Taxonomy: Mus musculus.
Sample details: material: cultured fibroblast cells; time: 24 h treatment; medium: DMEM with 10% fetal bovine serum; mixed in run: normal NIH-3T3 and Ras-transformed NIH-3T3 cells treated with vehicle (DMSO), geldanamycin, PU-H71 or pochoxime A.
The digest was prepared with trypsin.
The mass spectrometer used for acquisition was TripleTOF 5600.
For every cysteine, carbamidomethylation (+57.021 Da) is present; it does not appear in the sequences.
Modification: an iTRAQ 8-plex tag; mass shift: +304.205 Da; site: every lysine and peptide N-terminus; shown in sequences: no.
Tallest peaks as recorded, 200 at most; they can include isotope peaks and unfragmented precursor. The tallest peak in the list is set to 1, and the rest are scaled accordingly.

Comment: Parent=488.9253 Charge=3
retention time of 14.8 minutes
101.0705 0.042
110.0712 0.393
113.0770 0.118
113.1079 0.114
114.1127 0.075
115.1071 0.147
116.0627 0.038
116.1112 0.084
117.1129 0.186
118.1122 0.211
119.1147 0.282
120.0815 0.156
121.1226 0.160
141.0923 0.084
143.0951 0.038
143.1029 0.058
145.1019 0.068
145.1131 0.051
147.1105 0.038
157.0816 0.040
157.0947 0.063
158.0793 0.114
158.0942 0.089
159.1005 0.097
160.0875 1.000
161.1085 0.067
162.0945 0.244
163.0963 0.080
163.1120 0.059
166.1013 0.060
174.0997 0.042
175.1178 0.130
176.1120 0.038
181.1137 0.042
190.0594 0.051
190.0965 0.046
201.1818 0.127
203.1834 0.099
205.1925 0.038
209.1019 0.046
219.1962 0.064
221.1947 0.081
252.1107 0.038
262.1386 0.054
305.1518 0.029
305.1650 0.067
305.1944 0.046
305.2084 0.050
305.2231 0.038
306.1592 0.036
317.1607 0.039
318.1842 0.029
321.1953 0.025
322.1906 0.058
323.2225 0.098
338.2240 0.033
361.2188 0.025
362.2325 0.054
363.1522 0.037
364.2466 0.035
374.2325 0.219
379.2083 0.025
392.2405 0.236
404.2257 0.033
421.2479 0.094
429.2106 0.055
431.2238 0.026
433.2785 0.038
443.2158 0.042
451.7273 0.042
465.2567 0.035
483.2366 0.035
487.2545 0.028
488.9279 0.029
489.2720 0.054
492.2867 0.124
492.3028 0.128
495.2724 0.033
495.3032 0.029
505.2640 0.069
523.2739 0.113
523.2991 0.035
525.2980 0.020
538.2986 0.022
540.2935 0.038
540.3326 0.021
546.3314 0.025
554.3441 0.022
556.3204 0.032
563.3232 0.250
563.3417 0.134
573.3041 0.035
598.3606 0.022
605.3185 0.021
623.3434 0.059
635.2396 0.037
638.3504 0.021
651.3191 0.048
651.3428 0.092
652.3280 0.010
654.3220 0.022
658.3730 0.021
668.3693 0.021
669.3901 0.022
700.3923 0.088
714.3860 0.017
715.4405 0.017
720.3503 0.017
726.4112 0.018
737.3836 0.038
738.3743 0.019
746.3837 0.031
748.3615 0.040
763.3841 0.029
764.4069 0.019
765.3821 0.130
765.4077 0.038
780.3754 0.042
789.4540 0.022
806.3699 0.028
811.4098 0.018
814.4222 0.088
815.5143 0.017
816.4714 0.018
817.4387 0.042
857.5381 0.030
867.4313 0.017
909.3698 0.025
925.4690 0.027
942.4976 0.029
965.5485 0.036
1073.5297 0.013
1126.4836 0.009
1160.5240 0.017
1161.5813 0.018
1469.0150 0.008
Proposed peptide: SMQNHAAVFR, 0.99
Chemical formula: C56[13C]7H101N20[15N]O17S | Calculated mass: 1463.7610 Da | Mass error: -4.7 ppm | Intensity explained: 41% | Bond coverage: 9 of 9 | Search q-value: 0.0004 | Protein: Succinate dehydrogenase [ubiquinone] flavoprotein subunit, mitochondrial (Sdha, Q8K2B3) | Position in protein: 518-527 | Taxon: Mus musculus | Neutral mass: 1463.754 Da | Order taken from the database: none
Fragment matches: y1+ = 175.1178, y2+ = 322.1906, y3+ = 421.2479, y4+ = 492.2867, y5+ = 563.3232, y6+ = 700.3923, y7+ = 814.4222, y8+ = 942.4976, y9+ = 1073.5297, b1+ = 392.2405, b2+ = 523.2739, b3+ = 651.3428, b4+ = 765.3821, b5++ = 451.7273, b6++ = 487.2545, y1-NH3+ = 158.0942, y2-NH3+ = 305.1650, y3-NH3+ = 404.2257, y8-NH3+ = 925.4690, b2-H2O+ = 505.2640, b4-NH3+ = 748.3615, b5-NH3++ = 443.2158, a1+ = 364.2466, a3+ = 623.3434, a4+ = 737.3836, parent+++ = 488.9279, internal HAAV = 379.2083, imm. Q = 101.0705, imm. H = 110.0712, intact tag = 305.2084, reporter ion = 113.1079, reporter ion = 114.1127, reporter ion = 115.1071, reporter ion = 116.1112, reporter ion = 117.1129, reporter ion = 118.1122, reporter ion = 119.1147, reporter ion = 121.1226